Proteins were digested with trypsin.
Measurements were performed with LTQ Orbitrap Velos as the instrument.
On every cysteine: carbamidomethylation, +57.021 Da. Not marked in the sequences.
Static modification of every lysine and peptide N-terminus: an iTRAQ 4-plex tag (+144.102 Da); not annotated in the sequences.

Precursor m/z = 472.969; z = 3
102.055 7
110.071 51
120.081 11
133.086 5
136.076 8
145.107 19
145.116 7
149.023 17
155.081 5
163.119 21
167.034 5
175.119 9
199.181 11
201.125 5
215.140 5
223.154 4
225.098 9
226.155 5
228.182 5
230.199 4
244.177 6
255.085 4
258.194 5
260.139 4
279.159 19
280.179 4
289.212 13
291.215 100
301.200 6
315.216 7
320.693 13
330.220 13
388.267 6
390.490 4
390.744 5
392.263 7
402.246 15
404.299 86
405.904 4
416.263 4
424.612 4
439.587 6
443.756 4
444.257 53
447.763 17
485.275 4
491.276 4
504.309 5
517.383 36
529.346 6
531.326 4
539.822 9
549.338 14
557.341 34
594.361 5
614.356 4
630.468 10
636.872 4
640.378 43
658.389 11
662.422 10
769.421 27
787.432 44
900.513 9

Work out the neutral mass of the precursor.
The calculation (m/z − 1.00728) × 3 returns 1415.885 Da.

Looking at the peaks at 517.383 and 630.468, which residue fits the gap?
Gap of 113.085 observed, consistent with residue mass 113.084 for leucine or isoleucine (L/I).

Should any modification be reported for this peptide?
No modification to report.

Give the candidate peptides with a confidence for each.
  VAEITELILK (confidence 99%)

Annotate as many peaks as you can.
102.055 = E immonium, 215.140 = int IT, 244.177 = b1, 291.215 = y1, 315.216 = b2, 404.299 = y2, 416.263 = a3, 444.257 = b3, 517.383 = y3, 529.346 = a4, 557.341 = b4, 630.468 = y4, 640.378 = b5-H2O, 658.389 = b5, 769.421 = b6-H2O, 787.432 = b6, 900.513 = b7

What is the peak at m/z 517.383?
The peak at m/z 517.383 belongs to y3, i.e. the last 3 residues (ILK), charge 1+.